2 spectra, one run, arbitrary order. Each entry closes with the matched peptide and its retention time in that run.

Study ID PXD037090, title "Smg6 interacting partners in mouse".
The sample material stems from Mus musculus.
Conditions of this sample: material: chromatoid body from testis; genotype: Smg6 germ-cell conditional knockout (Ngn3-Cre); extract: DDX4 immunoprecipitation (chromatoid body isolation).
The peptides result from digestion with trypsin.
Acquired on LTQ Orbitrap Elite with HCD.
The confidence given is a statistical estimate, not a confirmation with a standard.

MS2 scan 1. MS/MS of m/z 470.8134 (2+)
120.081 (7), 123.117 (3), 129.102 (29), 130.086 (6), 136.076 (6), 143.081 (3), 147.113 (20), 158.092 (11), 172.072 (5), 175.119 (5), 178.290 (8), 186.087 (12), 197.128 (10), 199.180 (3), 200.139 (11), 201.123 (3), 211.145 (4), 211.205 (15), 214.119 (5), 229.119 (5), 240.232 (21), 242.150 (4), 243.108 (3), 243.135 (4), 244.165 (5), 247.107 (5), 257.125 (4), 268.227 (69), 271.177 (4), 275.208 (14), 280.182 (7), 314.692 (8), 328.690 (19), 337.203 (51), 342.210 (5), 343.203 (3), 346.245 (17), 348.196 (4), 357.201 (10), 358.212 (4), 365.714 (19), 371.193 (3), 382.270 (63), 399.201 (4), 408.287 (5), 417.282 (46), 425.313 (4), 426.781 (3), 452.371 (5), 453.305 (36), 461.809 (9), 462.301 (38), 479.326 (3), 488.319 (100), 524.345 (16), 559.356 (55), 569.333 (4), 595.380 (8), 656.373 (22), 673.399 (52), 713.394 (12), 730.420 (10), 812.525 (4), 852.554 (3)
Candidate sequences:
#1 (myr)-GNAAAAKK | fairly confident
Marked peaks: 129.102 -> y1-H2O, 130.086 -> y1-NH3, 143.081 -> int AA, 147.113 -> y1, 158.092 -> int NA-CO, 186.087 -> int NA, 200.139 -> int AK, 214.119 -> int AAA, 240.232 -> a1, 257.125 -> int NAA, 268.227 -> b1, 271.177 -> int AAK, 275.208 -> y2, 280.182 -> y6^2, 328.690 -> y7-NH3^2, 337.203 -> y7^2, 346.245 -> y3, 382.270 -> b2, 417.282 -> y4, 425.313 -> a3, 453.305 -> b3, 461.809 -> prec-H2O^2, 462.301 -> prec-NH3^2, 488.319 -> y5, 524.345 -> b4, 559.356 -> y6, 595.380 -> b5, 656.373 -> y7-NH3, 673.399 -> y7
Retention time: 38.1 min

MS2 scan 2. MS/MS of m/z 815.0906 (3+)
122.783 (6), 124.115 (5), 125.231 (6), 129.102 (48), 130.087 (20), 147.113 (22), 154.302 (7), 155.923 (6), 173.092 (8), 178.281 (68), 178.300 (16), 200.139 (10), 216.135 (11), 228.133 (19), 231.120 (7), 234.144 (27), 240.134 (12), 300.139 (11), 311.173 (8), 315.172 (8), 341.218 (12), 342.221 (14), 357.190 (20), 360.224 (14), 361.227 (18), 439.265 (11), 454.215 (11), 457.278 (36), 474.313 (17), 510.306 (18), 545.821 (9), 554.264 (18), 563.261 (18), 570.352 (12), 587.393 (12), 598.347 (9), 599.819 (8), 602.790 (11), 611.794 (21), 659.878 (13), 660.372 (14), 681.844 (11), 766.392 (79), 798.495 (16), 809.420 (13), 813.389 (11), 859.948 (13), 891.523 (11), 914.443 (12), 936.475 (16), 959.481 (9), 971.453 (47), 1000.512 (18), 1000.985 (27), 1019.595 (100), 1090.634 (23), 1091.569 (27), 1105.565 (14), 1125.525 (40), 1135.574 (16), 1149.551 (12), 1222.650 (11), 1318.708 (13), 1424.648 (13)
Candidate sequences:
#1 AERPGTNSTGPGPMAPPRAPGPLSK | confident
Marked peaks: 129.102 -> y1-H2O, 130.087 -> y1-NH3, 147.113 -> y1, 173.092 -> a2, 216.135 -> y2-H2O, 234.144 -> y2, 300.139 -> int PMA, 357.190 -> b3, 454.215 -> int PGPMA, 510.306 -> y10^2, 545.821 -> y11^2, 554.264 -> b12-H2O^2, 563.261 -> b12^2, 598.347 -> y6, 602.790 -> b13-H2O^2, 611.794 -> b13^2, 659.878 -> y13^2, 809.420 -> prec-NH3^3, 813.389 -> b8, 914.443 -> b9, 971.453 -> b10, 1000.512 -> b21^2, 1019.595 -> y10, 1090.634 -> y11, 1105.565 -> b23^2, 1125.525 -> b12, 1318.708 -> y13, 1424.648 -> b15
Retention time: 14.3 min